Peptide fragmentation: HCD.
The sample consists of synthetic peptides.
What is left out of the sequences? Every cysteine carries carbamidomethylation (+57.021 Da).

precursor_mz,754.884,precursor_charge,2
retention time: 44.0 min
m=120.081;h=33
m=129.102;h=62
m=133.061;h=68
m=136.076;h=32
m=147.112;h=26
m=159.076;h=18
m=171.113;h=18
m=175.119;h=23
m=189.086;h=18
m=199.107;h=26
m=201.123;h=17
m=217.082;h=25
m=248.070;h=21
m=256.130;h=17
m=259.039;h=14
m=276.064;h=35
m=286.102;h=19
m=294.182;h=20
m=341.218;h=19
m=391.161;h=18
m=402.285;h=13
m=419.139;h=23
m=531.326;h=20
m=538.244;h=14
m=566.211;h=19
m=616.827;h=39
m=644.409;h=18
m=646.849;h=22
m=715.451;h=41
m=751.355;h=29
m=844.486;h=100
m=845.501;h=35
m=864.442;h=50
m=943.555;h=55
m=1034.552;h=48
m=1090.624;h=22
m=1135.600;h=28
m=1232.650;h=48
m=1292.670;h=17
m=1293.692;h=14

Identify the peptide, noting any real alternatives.
DTSDFVEAIEKVR
How sure: confident, 99%

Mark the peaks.
imm F = 120.081, y1 = 175.119, a2 = 189.086, b2 = 217.082, b3-H2O = 286.102, y3 = 402.285, b4 = 419.139, y4 = 531.326, b5 = 566.211, y5 = 644.409, y11^2 = 646.849, y6 = 715.451, y7 = 844.486, y8 = 943.555, y9 = 1090.624, y11 = 1292.670